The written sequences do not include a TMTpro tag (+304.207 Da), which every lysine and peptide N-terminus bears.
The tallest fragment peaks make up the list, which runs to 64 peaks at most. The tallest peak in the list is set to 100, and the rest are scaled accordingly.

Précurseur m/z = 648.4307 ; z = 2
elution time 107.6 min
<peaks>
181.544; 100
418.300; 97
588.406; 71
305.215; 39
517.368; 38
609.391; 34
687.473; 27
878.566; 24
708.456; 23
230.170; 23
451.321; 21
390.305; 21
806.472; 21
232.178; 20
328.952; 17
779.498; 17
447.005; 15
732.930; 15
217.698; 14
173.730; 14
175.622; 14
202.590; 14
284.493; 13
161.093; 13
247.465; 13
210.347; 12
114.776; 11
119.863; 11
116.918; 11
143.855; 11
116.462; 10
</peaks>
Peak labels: {"y1": 451.321, "y3": 609.391, "y4": 708.456, "y5": 779.498, "y6": 878.566, "b1": 418.300, "b2": 517.368, "b3": 588.406, "b4": 687.473, "a1": 390.305, "whole tag": 305.215}
Match: IVAVSAK
Certainty: highly likely
Mods: only the fixed ones
Formula: C47[13C]14H108N10[15N]4O15
Monoisotopic mass: 1294.8470 Da
Error: -0.1 ppm
Share of listed intensity explained: 53%
Cleavages seen: 5 of 6
Observed mass: 1294.847 Da
Stretches of unproven order: S5-A6

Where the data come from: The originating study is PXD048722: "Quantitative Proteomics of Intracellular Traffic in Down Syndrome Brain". The sample was obtained from Mus musculus. Conditions of this sample: strain: Ts65Dn x B6C3F1 offspring; material: cerebral cortex synaptic fraction; extract: Triton-insoluble synaptic fraction. Protease: trypsin. Note that the instrument was Orbitrap Fusion.